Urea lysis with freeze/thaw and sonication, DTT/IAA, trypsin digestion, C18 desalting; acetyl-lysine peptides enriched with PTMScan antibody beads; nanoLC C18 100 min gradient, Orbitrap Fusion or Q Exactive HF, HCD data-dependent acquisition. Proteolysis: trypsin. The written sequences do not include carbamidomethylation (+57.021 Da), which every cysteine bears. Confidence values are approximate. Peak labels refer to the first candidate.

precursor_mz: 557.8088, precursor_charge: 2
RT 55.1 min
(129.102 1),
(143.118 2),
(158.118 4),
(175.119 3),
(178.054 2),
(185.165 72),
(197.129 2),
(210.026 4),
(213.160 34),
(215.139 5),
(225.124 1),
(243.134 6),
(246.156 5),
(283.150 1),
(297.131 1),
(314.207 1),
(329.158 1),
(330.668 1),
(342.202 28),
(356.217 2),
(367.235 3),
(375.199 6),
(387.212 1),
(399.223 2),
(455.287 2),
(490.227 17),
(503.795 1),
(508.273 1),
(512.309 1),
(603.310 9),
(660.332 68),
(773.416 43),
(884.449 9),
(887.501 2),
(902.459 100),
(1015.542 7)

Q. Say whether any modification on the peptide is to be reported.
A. No, there is none to report.

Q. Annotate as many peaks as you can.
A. 175.119 -> y1, 185.165 -> a2, 213.160 -> b2, 215.139 -> int IE-28, 225.124 -> int IE-18, 243.134 -> int IE, 246.156 -> y2, 314.207 -> a3, 330.668 -> y6(2+), 342.202 -> b3, 356.217 -> int IEL, 375.199 -> y3, 387.212 -> y7(2+), 399.223 -> int LGID, 455.287 -> b4, 490.227 -> y4, 508.273 -> y9(2+), 512.309 -> b5, 603.310 -> y5, 660.332 -> y6, 773.416 -> y7, 884.449 -> y8-18, 902.459 -> y8, 1015.542 -> y9

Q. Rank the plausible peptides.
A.
#1 VIELGIDEAR (prob. 0.99)